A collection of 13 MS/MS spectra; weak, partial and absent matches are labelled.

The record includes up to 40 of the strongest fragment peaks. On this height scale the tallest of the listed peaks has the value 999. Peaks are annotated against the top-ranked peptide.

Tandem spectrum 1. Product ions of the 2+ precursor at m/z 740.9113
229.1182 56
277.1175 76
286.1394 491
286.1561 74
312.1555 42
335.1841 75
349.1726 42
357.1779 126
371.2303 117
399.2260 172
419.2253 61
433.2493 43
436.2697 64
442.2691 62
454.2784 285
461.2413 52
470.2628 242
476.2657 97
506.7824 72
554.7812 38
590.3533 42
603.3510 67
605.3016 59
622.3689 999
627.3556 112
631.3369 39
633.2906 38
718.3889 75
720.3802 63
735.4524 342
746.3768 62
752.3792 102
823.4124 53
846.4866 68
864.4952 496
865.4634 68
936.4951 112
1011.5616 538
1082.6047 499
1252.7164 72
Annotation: 622.3689 [y5]; 1011.5616 [y8]; 1082.6047 [y9]; 864.4952 [y7]; 286.1394 [b3]; 735.4524 [y6]; 454.2784 [y3]; 470.2628 [b5]; 399.2260 [b4]; 371.2303 [a4]; 476.2657 [internal IPAH[+57.0215]]; 277.1175 [internal FE]; 1252.7164 [y11]; 846.4866 [y7-H2O]; 436.2697 [y3-H2O]; 746.3768 [b7]; 442.2691 [a5]; 229.1182 [b2]; 461.2413 [internal LAFE]
Match: DLGLAFEIPAH[+57.0215]IK (fair)

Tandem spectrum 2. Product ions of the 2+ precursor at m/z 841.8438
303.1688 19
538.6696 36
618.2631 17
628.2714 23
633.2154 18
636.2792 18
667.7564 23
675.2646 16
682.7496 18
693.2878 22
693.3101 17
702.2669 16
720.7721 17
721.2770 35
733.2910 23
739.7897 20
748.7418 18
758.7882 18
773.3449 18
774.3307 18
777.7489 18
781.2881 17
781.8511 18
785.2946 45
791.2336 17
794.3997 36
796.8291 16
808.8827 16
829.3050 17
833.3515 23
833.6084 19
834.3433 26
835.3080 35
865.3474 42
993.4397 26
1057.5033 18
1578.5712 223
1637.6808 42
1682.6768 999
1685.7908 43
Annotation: 1682.6768 [precursor]; 785.2946 [y13^2]; 865.3474 [y8]; 693.2878 [y6]; 636.2792 [y5]; 633.2154 [b5]; 618.2631 [y5-H2O]; 720.7721 [y12^2]
Match: IEC[+57.0215]DDK[+57.0215]GDGSC[+57.0215]DVR (speculative); else IEC[+57.0215]DD[+57.0215]KGDGSC[+57.0215]DVR (speculative); else IEC[+57.0215]D[+57.0215]DKGDGSC[+57.0215]DVR (speculative)

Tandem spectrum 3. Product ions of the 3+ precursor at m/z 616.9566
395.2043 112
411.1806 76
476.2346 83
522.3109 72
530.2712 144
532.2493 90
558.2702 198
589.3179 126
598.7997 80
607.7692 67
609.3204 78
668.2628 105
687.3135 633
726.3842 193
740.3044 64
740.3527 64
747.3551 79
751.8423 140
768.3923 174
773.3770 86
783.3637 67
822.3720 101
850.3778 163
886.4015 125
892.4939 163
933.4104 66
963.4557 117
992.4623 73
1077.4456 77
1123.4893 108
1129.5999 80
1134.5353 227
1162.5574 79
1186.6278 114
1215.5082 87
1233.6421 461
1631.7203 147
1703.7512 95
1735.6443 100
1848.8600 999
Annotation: 1848.8600 [precursor]; 687.3135 [b6]; 558.2702 [b5-H2O]; 726.3842 [y6]; 850.3778 [b7]; 1631.7203 [b13]; 751.8423 [b12^2]; 589.3179 [y5]; 886.4015 [y7]; 963.4557 [b8]; 395.2043 [b4-H2O]; 1123.4893 [b9]; 1703.7512 [y14-NH3]; 476.2346 [y4]; 1162.5574 [y9]; 411.1806 [internal LC[+57.0215]H]
Match: QNVAYE[-18.0106]YLC[+57.0215]HLEEAK (good)
Modified residues: dehydration on E6 and carbamidomethylation on C9
Calculated monoisotopic mass: 1847.8512 Da
Bonds covered: 8 of 14
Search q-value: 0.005
Order not fixed by the main ion series: Q1-E6, A14-K15

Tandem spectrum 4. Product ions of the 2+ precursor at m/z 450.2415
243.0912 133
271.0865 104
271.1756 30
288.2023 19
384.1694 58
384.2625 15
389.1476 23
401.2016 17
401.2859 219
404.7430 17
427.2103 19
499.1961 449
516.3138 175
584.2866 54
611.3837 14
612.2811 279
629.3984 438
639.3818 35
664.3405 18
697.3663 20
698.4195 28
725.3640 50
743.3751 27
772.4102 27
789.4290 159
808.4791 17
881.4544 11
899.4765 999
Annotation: no assignments
Match: not identified

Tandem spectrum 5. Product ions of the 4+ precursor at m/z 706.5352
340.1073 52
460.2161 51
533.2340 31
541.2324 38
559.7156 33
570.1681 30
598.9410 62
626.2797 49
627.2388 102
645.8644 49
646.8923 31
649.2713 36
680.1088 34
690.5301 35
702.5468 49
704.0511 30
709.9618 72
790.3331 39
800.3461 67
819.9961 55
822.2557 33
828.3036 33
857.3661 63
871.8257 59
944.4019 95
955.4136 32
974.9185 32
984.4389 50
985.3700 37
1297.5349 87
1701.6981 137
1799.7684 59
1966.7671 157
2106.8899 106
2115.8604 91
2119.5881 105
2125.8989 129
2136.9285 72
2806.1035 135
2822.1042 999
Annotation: 1966.7671 [b19]; 1701.6981 [y16]; 627.2388 [b18^3]; 944.4019 [y9]; 1297.5349 [y12]; 800.3461 [y7]; 857.3661 [y8]; 871.8257 [b17^2]; 340.1073 [a3]; 626.2797 [y5]; 790.3331 [y23^3]; 541.2324 [y10^2]; 985.3700 [b10]; 649.2713 [y12^2]; 570.1681 [b5]
Match: C[+39.9949]SHSDASVASHSSTESEHSGSSPGC[+57.0215]HR (speculative)

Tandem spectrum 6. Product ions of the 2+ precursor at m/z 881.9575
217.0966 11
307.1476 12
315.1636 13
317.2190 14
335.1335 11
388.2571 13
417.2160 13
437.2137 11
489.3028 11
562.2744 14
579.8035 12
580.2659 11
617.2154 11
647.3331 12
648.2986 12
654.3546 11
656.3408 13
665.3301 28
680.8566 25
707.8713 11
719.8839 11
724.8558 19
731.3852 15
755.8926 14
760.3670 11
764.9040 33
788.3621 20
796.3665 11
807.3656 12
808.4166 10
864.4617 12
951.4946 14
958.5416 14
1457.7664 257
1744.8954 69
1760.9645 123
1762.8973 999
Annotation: 1762.8973 [precursor]; 1457.7664 [y15]; 764.9040 [y16^2]; 680.8566 [y14^2]; 788.3621 [b9-H2O]; 317.2190 [y3]; 755.8926 [y16-H2O^2]; 388.2571 [y4]; 648.2986 [b7]; 217.0966 [b2-H2O]; 489.3028 [y5]; 808.4166 [y17^2]
Match: FSAPSASGTPNKETAGLK (good)
Modified residues: none
Calculated monoisotopic mass: 1761.8897 Da
Bonds covered: 8 of 17
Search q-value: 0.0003
Protein: Caldesmon 1 (Cald1, E9QA15)
Taxon: Mus musculus
Specificity: one end was not made by the enzyme
Order not fixed by the main ion series: S5-S7, G8-E13, G16-K18

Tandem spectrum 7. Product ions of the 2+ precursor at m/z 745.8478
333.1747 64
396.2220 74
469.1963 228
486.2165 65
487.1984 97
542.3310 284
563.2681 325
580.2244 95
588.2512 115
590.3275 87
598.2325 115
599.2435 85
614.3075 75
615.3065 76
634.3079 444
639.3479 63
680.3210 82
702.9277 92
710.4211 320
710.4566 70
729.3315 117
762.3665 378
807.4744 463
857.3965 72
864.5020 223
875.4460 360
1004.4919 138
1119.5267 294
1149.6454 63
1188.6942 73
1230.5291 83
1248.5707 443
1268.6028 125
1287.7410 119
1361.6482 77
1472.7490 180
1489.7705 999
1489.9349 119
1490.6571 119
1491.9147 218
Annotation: 634.3079 [y6]; 1248.5707 [y11]; 762.3665 [y7]; 875.4460 [y8]; 563.2681 [y5]; 1119.5267 [y10]; 469.1963 [b4-H2O]; 1004.4919 [y9]; 729.3315 [b6]; 598.2325 [b5-H2O]; 487.1984 [b4]; 1230.5291 [y11-H2O]; 1361.6482 [y12]; 857.3965 [b7]; 333.1747 [y3]
Match: ELEDELQATEDAK (firm)
Modified residues: none
Calculated monoisotopic mass: 1489.6784 Da
Bonds covered: 9 of 12
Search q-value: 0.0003
Specificity: one end was not made by the enzyme
Order not fixed by the main ion series: T9-E10, D11-K13

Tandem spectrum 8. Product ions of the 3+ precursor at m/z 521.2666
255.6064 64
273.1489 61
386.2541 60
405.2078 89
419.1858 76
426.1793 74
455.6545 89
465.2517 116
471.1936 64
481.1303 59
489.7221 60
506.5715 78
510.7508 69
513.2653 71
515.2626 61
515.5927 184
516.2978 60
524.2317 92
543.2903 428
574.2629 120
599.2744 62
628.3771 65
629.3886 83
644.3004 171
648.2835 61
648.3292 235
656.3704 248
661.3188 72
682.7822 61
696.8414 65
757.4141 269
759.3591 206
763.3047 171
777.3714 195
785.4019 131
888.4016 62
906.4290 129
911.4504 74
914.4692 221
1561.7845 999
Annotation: 1561.7845 [precursor]; 543.2903 [b4]; 757.4141 [a6]; 656.3704 [b5]; 648.3292 [y5]; 914.4692 [b7]; 759.3591 [y6-H2O]; 777.3714 [y6]; 515.5927 [precursor-NH3^3]; 785.4019 [b6]; 906.4290 [y7]; 405.2078 [y3]; 513.2653 [b8-NH3^2]; 628.3771 [a5]; 888.4016 [y7-H2O]; 515.2626 [precursor-H2O^3]; 386.2541 [a3]
Match: [+57.0215]-LRSELEEKDTER (speculative); else LRSE[+57.0215]LEEKDTER (speculative)

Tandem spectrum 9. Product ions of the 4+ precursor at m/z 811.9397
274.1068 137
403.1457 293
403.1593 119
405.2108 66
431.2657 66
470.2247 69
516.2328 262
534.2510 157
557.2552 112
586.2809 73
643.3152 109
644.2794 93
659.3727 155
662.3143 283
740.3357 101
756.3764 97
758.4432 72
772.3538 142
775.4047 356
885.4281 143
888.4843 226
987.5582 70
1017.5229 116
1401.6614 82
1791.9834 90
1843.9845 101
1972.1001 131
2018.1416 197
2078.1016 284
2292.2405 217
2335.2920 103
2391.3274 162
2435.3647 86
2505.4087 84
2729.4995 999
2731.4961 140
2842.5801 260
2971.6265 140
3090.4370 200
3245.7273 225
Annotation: 2729.4995 [y25]; 403.1457 [b3]; 2078.1016 [y19]; 516.2328 [b4]; 2842.5801 [y26]; 2292.2405 [y21]; 2391.3274 [y22]; 659.3727 [y6]; 2971.6265 [y27]; 274.1068 [b2]; 1843.9845 [y17]; 758.4432 [y7]
Match: [+57.0215]-TDELPQLVTLPHPNLHGPEILDVPSTVQK (speculative); else TD[+57.0215]ELPQLVTLPHPNLHGPEILDVPSTVQK (speculative)

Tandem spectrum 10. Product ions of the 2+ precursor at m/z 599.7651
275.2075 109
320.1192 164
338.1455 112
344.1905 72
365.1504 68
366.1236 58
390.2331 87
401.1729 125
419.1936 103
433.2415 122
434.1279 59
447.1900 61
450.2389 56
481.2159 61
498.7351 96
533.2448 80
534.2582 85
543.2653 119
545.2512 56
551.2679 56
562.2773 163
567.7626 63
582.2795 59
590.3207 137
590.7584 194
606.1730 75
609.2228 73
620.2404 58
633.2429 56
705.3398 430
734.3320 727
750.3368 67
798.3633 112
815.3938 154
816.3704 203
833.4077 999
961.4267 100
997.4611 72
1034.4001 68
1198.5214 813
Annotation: 833.4077 [y7]; 1198.5214 [precursor]; 705.3398 [y6]; 816.3704 [y7-NH3]; 590.7584 [precursor-H2O^2]; 815.3938 [y7-H2O]; 590.3207 [y5]; 275.2075 [y2]; 498.7351 [y8^2]; 390.2331 [y3]; 533.2448 [y9-H2O^2]; 609.2228 [b5]; 1034.4001 [b9-H2O]; 366.1236 [b3]
Match: N[+0.9840]SYQDAEDKK (good)
Modified residues: deamidation on N1
Calculated monoisotopic mass: 1197.5150 Da
Bonds covered: 6 of 9
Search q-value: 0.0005
Protein: Caldesmon 1 (Cald1, E9QA15)
Taxon: Mus musculus
Order not fixed by the main ion series: N1-S2, A6-E7

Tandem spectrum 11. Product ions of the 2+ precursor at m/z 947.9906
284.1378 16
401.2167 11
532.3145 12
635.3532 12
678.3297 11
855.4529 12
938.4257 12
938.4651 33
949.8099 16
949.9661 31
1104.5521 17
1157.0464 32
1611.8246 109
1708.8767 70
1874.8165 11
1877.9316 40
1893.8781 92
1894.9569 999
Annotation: 1894.9569 [precursor]; 1611.8246 [y17]; 1708.8767 [y18]; 1104.5521 [y12]; 284.1378 [b2]; 678.3297 [b6]
Match: WPPPAELGGSGSALEEGIK (tentative)

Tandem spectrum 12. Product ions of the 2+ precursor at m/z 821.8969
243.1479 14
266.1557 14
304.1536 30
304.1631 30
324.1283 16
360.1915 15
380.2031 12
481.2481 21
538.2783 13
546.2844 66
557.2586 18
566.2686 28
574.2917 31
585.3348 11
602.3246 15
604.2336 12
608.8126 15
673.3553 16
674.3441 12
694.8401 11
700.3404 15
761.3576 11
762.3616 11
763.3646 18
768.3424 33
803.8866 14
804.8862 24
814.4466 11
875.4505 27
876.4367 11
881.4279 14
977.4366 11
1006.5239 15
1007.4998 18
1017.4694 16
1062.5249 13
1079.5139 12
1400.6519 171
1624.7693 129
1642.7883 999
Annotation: 1642.7883 [precursor]; 1400.6519 [y11]; 546.2844 [y4]; 768.3424 [b6]; 304.1631 [y2]; 566.2686 [b4]; 875.4505 [y7]; 881.4279 [b7]; 243.1479 [b2]; 1079.5139 [b9-H2O]; 380.2031 [b3]; 762.3616 [y6]
Match: NKHE[+57.0215]AMITDLEER (fair); else NKHEAM[+57.0215]ITDLEER (speculative)

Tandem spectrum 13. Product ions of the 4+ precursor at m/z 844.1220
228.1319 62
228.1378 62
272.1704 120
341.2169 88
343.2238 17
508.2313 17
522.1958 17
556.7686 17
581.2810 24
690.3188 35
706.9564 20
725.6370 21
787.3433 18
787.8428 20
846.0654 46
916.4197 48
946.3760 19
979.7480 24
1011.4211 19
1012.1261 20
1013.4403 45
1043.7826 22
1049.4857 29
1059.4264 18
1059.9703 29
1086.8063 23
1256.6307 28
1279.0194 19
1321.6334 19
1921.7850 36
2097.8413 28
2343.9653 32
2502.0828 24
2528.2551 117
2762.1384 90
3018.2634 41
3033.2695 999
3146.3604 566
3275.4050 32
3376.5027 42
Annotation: 3033.2695 [y26]; 3146.3604 [y27]; 272.1704 [y2]; 341.2169 [b3]; 228.1319 [b2]; 690.3188 [internal PVSH[+57.0215]PD]; 2343.9653 [y20]; 1256.6307 [b11]; 946.3760 [y24^3]; 1059.4264 [y18^2]; 787.3433 [y27^4]
Match: VQIPVSH[+57.0215]PDPEPVSDNEDDSYDEEVHDPR (speculative); else VQIPVSHPD[+57.0215]PEPVSDNEDDSYDEEVHDPR (speculative)

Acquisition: Sample: Mus musculus. Proteins interacting with YBX1 were immunoprecipitated from total lysate of mouse bone marrow myeloma cells using a YBX1 antibody and identified by mass spectrometry. Proteins were cut into peptides with trypsin. The peptide ions were fragmented by CID; the mass spectrometer was Q Exactive HF.